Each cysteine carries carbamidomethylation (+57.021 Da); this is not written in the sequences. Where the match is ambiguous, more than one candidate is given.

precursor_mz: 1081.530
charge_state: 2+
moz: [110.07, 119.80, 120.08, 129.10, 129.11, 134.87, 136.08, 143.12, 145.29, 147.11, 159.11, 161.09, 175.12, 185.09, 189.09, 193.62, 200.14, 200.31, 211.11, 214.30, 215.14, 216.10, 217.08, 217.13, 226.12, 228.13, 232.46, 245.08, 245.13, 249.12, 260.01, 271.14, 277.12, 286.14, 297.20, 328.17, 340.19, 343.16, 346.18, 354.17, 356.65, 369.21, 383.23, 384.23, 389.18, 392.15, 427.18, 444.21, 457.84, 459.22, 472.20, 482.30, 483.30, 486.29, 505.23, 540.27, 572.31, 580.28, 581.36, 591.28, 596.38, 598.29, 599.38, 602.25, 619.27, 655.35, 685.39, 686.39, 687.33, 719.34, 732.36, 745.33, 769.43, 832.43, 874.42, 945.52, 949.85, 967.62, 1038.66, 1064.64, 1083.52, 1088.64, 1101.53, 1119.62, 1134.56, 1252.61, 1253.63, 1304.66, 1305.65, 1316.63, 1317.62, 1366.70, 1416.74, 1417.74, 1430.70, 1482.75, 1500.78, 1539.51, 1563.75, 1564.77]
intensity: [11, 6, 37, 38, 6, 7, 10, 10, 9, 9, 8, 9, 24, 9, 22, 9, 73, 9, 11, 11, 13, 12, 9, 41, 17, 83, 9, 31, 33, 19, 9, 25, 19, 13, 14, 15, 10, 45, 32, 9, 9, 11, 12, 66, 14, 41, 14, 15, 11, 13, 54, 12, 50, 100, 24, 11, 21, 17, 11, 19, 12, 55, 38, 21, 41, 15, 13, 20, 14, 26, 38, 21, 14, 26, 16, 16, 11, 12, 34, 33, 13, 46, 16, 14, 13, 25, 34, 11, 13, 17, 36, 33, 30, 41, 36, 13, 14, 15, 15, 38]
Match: NLDEFILSEN[Deamidated]KIM[Oxidation]PFTSF
Confidence: 85%
Other candidates: NLDEFILSENKIM[Oxidation]PFTSF picked at isotope +1 - 5%
A deamidated peptide is hard to tell from a heavier isotope of the unmodified one.
Modified residues: deamidation on N10 and oxidation on M13 | Formula: C99H148N20O32S | Theoretical neutral mass: 2161.0289 Da | Matched intensity: 41% | Backbone bonds with an ion: 11 of 17 | Observed mass: 2161.045 Da | Stretches of unproven order: N1-L2, S8-E9, N10-K11, P14-F15, T16-F18
Fragment matches for the first candidate:
120.08 imm F
200.14 a2
211.11 b2-NH3
228.13 b2
328.17 int. PFT-H2O
343.16 b3
346.18 int. PFT
354.17 y3
392.15 int. DEF
444.21 a4
472.20 b4
505.23 int. LDEF
580.28 y5-H2O
591.28 a5
598.29 y5
602.25 b5-NH3
619.27 b5
732.36 b6
745.33 y6
1083.52 y9-H2O
1101.53 y9
1253.63 y11-CH4SO
1304.66 b11
1305.65 b11 iso1
1317.62 y11
1366.70 y12-CH4SO
1417.74 b12
1430.70 y12
1500.78 b13-CH4SO
1564.77 b13

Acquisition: Sample species: Borreliella burgdorferi. Experimental condition: run type: fraction series; strain: B31-5A4; extract: total proteome, high pH reversed-phase fractionation; fraction: fraction 6.